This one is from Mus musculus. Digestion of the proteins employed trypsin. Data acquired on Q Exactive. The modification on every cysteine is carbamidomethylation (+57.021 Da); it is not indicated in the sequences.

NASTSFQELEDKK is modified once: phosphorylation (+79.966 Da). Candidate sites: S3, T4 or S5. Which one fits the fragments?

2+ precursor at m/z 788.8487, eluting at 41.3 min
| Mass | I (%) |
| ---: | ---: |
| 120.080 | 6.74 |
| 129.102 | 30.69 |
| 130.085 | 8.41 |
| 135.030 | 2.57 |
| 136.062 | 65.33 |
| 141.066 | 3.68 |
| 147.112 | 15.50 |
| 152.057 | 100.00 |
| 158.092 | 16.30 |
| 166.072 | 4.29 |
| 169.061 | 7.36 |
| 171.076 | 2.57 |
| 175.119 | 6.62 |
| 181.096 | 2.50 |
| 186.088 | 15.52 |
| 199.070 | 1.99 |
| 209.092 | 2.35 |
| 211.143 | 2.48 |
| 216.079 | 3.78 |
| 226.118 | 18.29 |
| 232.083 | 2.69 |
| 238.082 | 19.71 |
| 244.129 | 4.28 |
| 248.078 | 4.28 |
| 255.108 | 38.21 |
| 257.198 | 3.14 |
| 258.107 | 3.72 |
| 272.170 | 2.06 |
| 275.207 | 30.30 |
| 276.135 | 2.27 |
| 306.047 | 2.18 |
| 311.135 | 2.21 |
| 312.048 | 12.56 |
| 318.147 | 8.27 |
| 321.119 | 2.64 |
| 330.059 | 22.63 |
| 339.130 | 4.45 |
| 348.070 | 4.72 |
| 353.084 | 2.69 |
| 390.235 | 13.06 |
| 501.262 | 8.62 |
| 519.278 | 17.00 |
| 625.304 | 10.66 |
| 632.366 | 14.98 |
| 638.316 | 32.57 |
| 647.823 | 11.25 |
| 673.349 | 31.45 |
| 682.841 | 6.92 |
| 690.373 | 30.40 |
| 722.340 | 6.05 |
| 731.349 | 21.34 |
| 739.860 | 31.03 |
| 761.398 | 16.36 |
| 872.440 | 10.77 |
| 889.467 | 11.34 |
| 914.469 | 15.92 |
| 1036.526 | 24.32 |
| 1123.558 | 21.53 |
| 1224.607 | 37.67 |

Assigned site S3: NAS[+79.9663]TSFQELEDKK. Localization to S3 is in line with b3 at 353.084 and y10 at 1224.607; localization to T4 is not. A modification at S3 accounts for b3 at 353.084, y9 at 1123.558 and y10 at 1224.607, whereas one at S5 does not.

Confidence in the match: 99%
Annotated peaks:
147.112	y1
275.207	y2
390.235	y3
519.278	y4
632.366	y5
761.398	y6
889.467	y7
1036.526	y8
1123.558	y9
1224.607	y10
186.088	b2
353.084	b3
129.102	y1-H2O
130.085	y1-NH3
257.198	y2-H2O
501.262	y4-H2O
872.440	y7-NH3
682.841	y12-H3PO4++
169.061	b2-NH3
255.108	b3-H3PO4
158.092	a2
739.860	prec-H3PO4++
244.129	internal DK
258.107	internal QE
276.135	internal FQ
120.080	imm(F)